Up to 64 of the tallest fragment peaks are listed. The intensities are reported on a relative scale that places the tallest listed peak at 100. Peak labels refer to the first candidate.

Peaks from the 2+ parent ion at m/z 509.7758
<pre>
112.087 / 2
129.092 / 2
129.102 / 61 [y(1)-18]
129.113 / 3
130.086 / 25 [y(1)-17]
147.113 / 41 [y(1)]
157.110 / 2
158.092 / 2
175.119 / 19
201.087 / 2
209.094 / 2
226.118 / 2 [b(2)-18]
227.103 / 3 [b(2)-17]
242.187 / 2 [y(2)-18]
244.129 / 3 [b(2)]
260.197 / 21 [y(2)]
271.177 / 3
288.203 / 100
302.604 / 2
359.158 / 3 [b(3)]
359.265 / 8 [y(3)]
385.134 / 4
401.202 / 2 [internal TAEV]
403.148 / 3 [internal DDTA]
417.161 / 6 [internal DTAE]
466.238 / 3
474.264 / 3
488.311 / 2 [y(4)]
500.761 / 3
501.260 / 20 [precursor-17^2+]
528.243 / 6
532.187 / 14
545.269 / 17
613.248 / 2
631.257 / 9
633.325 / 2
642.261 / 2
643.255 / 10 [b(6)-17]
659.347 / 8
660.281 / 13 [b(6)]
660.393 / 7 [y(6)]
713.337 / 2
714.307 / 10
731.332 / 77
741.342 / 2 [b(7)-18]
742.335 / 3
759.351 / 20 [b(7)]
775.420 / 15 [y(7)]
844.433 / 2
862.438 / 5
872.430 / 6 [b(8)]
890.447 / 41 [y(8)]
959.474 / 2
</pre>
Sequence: KDDTAEVLK
Confidence: 0.99
Intensity explained: 50%
Backbone bonds with an ion: 7 of 8
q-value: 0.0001
Observed mass: 1017.537 Da

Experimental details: Digestion: trypsin. Acquisition instrument: Q Exactive.